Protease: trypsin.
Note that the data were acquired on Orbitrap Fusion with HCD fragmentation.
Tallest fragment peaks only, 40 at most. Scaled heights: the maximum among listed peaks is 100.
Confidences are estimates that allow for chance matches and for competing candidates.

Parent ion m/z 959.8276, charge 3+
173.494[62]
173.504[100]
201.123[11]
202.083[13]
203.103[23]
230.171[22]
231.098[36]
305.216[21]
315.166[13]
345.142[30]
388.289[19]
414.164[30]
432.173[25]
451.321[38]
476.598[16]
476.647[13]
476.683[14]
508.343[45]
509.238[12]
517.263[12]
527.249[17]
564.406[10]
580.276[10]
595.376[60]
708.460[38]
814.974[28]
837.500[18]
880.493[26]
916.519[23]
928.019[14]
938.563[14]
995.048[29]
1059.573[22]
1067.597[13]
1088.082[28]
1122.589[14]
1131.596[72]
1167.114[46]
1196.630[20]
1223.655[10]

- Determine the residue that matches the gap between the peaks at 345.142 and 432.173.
  The two peaks differ by 87.031; this matches serine (S), residue mass 87.032.

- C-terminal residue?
  That is lysine (K).

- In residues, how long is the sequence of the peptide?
  22 residues.

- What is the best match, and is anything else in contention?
  TENSLASGEASAMK(tmtpro)EETELSGK(tmtpro) (0.99)

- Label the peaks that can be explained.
  y(1) 451.321, y(2) 508.343, y(3) 595.376, y(4) 708.460, y(5) 837.500, y(7) 1067.597, y(8) 1196.630, y(9)++ 814.974, y(10)++ 880.493, y(13)++ 995.048, y(14)++ 1059.573, y(15)++ 1088.082, y(16)++ 1131.596, y(17)++ 1167.114, y(18)++ 1223.655, b(2) 231.098, b(3) 345.142, b(4) 432.173, y(16)-H2O++ 1122.589, b(4)-H2O 414.164, b(5)-H2O 527.249, a(2) 203.103, internal SL 201.123, internal NS 202.083, internal NSL 315.166, whole tag 305.216